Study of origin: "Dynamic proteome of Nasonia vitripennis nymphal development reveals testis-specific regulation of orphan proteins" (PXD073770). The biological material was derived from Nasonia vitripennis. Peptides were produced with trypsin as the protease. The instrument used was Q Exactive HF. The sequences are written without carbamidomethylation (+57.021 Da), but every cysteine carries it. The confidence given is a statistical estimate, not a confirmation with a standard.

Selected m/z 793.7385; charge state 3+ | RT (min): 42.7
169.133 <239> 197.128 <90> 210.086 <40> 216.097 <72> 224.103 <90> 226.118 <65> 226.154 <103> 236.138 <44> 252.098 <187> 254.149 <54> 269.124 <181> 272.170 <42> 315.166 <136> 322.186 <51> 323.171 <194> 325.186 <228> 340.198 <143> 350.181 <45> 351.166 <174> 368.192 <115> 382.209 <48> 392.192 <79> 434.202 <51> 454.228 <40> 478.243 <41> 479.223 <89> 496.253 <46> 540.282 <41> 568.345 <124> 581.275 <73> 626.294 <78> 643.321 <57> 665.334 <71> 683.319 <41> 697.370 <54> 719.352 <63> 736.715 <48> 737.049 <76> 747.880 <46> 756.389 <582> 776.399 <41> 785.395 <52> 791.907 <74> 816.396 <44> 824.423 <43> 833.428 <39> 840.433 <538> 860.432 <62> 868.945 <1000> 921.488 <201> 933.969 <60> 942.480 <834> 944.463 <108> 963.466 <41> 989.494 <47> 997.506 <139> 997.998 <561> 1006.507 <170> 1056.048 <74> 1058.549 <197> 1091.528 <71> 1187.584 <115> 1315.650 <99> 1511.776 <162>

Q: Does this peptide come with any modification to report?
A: No modification to report.

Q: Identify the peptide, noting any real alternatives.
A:
1. NGPVQFGPAPVQEHQPRPQPQA	99%

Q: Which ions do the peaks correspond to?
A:
169.133: internal-PV-CO
197.128: internal-PV
226.118: internal-QP
252.098: b3-NH3
254.149: internal-GPV
269.124: b3
315.166: y3
323.171: internal-PQP
325.186: internal-PVQ
340.198: a4
350.181: b4-H2O
351.166: b4-NH3
368.192: b4
382.209: internal-GPVQ
454.228: internal-PVQE
478.243: b5-H2O
479.223: b5-NH3
496.253: b5
540.282: y5
626.294: b6-NH3
643.321: b6
683.319: b7-NH3
719.352: internal-PVQEHQ
736.715: y20^3
737.049: y20^3 iso1
747.880: y13-NH3^2
756.389: y13^2
776.399: y7-NH3
791.907: y14^2
840.433: y15^2
860.432: y16-NH3^2
868.945: y16^2
921.488: y8
933.969: y17-NH3^2
942.480: y17^2
997.506: y18-H2O^2
997.998: y18-NH3^2
1006.507: y18^2
1056.048: y19^2
1058.549: y9
1187.584: y10
1315.650: y11
1511.776: y13